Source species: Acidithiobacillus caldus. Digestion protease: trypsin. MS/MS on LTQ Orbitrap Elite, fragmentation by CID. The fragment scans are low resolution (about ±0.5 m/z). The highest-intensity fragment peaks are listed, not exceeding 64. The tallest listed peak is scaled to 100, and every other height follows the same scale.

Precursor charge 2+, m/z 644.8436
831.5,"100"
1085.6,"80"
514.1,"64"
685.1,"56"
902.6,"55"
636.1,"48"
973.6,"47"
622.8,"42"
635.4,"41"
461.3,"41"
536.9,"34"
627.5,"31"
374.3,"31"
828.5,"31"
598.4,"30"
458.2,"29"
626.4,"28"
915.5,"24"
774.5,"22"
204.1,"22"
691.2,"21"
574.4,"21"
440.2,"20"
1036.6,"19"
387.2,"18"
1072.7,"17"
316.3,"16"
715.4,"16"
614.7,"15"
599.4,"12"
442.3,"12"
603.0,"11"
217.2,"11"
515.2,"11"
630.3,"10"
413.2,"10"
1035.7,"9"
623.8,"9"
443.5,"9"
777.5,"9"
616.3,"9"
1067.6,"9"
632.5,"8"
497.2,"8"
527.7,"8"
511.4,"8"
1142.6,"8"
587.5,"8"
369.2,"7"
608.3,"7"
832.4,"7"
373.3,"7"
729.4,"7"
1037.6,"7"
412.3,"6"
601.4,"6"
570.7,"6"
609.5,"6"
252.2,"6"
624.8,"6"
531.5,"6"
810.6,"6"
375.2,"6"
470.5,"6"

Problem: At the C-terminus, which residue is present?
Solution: K (lysine).

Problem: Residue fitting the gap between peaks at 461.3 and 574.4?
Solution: Gap 113.1: leucine or isoleucine (L/I), residue mass 113.1.

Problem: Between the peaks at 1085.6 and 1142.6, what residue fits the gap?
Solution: The gap comes to 57.0. The residue that fits is glycine (G), residue mass 57.0.

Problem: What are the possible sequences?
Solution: SEVAAGEALSGIGK
P(correct): 0.99
Alternative assignments: none in contention

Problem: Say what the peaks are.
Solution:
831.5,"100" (y9)
1085.6,"80" (b12)
514.1,"64" (none)
685.1,"56" (none)
902.6,"55" (y10)
636.1,"48" (precursor-H2O²⁺)
973.6,"47" (y11)
622.8,"42" (none)
635.4,"41" (none)
461.3,"41" (y5)
536.9,"34" (y12²⁺)
627.5,"31" (none)
374.3,"31" (y4)
828.5,"31" (b9)
598.4,"30" (none)
458.2,"29" (b5)
626.4,"28" (b7-H2O)
915.5,"24" (b10)
774.5,"22" (y8)
204.1,"22" (y2)
691.2,"21" (none)
574.4,"21" (y6)
440.2,"20" (b5-H2O)
1036.6,"19" (none)
387.2,"18" (b4)
1072.7,"17" (y12)
316.3,"16" (b3)
715.4,"16" (b8)
614.7,"15" (none)
599.4,"12" (none)
442.3,"12" (none)
603.0,"11" (none)
217.2,"11" (b2)
515.2,"11" (none)
630.3,"10" (none)
413.2,"10" (none)
1035.7,"9" (none)
623.8,"9" (none)
443.5,"9" (none)
777.5,"9" (none)
616.3,"9" (a7)
1067.6,"9" (b12-H2O)
632.5,"8" (none)
497.2,"8" (b6-H2O)
527.7,"8" (none)
511.4,"8" (none)
1142.6,"8" (b13)
587.5,"8" (none)
369.2,"7" (b4-H2O)
608.3,"7" (none)
832.4,"7" (y9 M+1)
373.3,"7" (none)
729.4,"7" (none)
1037.6,"7" (none)
412.3,"6" (none)
601.4,"6" (y13²⁺)
570.7,"6" (none)
609.5,"6" (none)
252.2,"6" (none)
624.8,"6" (none)
531.5,"6" (none)
810.6,"6" (none)
375.2,"6" (y4 M+1)
470.5,"6" (none)